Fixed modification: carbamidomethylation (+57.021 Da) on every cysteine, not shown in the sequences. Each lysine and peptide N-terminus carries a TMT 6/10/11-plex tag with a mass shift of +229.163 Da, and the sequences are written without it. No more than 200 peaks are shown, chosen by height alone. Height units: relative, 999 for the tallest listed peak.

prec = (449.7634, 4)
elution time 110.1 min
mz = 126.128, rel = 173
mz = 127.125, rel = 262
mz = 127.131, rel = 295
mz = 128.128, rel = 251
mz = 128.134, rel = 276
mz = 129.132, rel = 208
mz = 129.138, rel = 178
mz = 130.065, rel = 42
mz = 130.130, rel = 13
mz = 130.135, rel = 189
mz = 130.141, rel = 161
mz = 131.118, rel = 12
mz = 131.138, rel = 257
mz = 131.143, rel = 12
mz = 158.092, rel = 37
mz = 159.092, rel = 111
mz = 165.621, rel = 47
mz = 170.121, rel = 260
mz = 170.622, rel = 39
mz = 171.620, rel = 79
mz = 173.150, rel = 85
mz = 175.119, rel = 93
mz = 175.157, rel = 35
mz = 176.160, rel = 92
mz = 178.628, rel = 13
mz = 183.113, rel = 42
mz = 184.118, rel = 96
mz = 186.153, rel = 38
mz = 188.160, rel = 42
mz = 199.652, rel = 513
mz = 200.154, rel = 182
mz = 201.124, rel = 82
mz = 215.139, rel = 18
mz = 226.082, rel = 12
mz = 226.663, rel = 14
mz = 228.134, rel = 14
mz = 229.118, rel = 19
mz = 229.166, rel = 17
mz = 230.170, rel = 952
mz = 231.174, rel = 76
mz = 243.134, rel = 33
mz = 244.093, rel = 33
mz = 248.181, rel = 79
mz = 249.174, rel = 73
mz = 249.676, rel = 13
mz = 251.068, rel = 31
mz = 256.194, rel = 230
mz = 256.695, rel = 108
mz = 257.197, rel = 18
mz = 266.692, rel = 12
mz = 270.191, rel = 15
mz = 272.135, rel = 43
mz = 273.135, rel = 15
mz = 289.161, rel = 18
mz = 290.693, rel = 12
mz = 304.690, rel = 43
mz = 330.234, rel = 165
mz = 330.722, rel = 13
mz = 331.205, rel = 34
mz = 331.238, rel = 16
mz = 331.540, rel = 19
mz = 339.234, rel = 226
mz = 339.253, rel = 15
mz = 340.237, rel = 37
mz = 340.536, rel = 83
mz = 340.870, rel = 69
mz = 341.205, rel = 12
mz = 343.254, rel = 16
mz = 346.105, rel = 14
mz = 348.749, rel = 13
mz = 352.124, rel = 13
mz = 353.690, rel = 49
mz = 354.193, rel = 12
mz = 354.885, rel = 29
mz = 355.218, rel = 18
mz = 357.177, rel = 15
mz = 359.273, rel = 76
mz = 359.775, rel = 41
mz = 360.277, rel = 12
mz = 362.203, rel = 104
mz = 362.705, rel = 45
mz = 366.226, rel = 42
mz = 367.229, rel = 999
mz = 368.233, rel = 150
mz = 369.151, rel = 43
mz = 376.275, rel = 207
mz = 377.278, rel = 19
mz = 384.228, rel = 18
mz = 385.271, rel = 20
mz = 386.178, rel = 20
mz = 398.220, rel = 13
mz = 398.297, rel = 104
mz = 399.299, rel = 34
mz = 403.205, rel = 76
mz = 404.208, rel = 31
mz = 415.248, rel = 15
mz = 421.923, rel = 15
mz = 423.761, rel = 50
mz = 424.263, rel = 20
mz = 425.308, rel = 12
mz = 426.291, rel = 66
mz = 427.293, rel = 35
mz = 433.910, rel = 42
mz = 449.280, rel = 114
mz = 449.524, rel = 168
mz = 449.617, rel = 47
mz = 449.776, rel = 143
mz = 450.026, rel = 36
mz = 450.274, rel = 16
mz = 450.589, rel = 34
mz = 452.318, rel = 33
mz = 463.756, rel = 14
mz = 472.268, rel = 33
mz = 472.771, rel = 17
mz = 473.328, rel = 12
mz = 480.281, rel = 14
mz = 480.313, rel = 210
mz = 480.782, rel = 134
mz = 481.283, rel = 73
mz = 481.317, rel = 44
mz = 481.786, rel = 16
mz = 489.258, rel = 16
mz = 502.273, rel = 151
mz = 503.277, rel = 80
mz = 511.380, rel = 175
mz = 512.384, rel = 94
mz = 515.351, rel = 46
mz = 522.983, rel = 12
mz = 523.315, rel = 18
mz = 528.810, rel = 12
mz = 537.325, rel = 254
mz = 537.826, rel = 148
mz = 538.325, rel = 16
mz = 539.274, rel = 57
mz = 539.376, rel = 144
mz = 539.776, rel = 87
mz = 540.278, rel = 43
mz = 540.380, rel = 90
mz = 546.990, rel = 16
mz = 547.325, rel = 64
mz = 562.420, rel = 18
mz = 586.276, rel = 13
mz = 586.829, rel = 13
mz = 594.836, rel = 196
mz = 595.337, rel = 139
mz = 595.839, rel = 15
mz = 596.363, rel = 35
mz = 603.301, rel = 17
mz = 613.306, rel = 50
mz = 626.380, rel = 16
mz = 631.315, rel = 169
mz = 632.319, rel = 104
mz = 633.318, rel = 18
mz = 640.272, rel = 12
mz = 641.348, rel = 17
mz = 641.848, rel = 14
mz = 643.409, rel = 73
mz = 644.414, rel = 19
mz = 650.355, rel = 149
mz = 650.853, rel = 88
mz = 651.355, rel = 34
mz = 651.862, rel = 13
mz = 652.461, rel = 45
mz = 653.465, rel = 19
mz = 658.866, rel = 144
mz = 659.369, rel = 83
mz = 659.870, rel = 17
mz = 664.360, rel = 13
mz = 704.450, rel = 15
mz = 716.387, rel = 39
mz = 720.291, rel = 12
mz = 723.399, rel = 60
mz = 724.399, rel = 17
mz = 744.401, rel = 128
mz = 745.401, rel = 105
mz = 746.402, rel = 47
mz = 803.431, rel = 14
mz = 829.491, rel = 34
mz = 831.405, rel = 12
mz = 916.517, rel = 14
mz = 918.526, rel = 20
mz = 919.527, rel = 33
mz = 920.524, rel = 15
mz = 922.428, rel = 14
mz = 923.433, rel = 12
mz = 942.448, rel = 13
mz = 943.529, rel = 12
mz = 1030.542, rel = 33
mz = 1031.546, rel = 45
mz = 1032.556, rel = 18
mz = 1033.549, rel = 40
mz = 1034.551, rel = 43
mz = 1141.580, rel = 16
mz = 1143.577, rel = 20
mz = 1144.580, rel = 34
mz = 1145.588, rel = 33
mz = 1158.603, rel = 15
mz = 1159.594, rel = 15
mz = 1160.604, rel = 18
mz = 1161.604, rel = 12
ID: HIQDLNWQRK (high, 99%)
PTMs: only the fixed ones; Error: -0.8 ppm; Bond coverage: 9 of 9; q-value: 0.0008; Organism: Homo sapiens; Observed mass: 1795.024 Da; Order not shown by the fragments: none
Annotation:
b1 367.229
intact tag 230.170
reporter ion 127.131
reporter ion 128.134
reporter ion 127.125
reporter ion 131.138
y6^2 537.325
reporter ion 128.128
a1 339.234
b2 480.313
reporter ion 129.132
y1 376.275
y7^2 594.836
reporter ion 130.135
reporter ion 129.138
reporter ion 126.128
reporter ion 130.141
b1 13C 368.233
y8-NH3^2 650.355
y6^2 13C 537.826
y8^2 658.866
y7^2 13C 595.337
y5^2 480.782
imm W 159.092
b4^2 362.203
b1^2 184.118
y8-NH3^2 13C 650.853
y8^2 13C 659.369
intact tag 13C 231.174
y3-NH3 643.409
y5^2 13C 481.283
b4 723.399
y4^2 423.761
b4-NH3^2 353.690
y2-NH3 515.351
b4^2 13C 362.705
b2 13C 481.317
b3^2 304.690
a1 13C 340.237
y8-NH3^2 13C2 651.355
y4-NH3 829.491
a2 452.318
y5-NH3^2 472.268
y4^2 13C 424.263
y1 13C 377.278
y3-NH3 13C 644.414
y5-NH3^2 13C 472.771
y8^2 13C2 659.870
b4 13C 724.399
y6^2 13C2 538.325
y5^2 13C2 481.786
int(IQD) 357.177
y7^2 13C2 595.839
y4-NH3^2 415.248
reporter ion 130.130
y3^2 330.722
y8-NH3^2 13C3 651.862
y6-NH3^2 528.810
reporter ion 131.143
y5-NH3 943.529
b4-NH3^2 13C 354.193
y2^2 266.692

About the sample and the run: In terms of species, the sample is from Homo sapiens. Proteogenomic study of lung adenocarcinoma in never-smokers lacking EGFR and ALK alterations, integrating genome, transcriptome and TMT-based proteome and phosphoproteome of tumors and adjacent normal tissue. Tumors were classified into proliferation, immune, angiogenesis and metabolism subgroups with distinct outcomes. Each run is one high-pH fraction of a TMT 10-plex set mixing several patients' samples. Recorded for this sample: material: lung tissue; clinical group: never-smoker lung adenocarcinoma without EGFR or ALK alteration; extract: tryptic peptides, high-pH reversed-phase fraction, global proteome; fraction: 12. For digestion, trypsin was used. Tandem mass spectra were obtained on Q Exactive by means of HCD fragmentation.